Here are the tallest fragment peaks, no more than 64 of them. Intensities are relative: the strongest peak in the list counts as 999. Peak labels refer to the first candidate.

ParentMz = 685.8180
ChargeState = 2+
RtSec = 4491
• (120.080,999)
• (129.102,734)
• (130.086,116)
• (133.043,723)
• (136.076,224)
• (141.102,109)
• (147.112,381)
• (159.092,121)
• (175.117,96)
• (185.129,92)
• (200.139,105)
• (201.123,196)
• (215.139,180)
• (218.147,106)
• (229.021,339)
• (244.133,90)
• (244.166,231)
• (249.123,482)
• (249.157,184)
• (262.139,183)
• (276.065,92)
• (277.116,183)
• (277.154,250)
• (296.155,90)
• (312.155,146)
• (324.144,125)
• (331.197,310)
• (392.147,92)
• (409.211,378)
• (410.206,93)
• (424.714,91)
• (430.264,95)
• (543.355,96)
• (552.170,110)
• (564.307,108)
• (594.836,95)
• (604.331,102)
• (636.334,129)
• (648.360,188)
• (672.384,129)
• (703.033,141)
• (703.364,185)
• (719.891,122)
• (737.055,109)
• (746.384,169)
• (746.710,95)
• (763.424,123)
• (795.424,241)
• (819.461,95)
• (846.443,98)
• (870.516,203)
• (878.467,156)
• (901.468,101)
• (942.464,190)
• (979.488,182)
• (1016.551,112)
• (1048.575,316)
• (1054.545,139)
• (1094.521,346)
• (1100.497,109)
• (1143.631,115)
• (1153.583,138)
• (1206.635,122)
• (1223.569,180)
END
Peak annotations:
147.11  y1
244.17  y2
331.20  y3
430.26  y4
543.36  y5
672.38  y6
819.46  y7
979.49  y8
1094.52  y9
1223.57  y10
277.12  b2
392.15  b3
552.17  b4
129.10  y1-H2O
130.09  y1-NH3
249.12  a2
120.08  imm F
133.04  imm C(cam)
ID: FEDC(cam)FEIVSPK - 99%
Modified residues: carbamidomethylation on C4; Elemental formula: C62H91N13O20S; Theoretical neutral mass: 1369.6224 Da; Error: -0.7 ppm; Share of listed intensity explained: 44%; Backbone bonds with an ion: 10 of 10; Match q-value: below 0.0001; Organism: Homo sapiens; Neutral mass: 1369.621 Da; Order not shown by the fragments: none

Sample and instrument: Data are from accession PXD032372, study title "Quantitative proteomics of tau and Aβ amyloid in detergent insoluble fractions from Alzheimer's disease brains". Sample source (organism): Homo sapiens. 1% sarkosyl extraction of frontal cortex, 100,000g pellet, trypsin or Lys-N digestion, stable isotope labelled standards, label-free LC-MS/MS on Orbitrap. Conditions of this sample: material: frontal cortex; clinical group: Alzheimer's disease. Cleavage enzyme: trypsin. Spectra from Orbitrap Eclipse, fragmentation method HCD.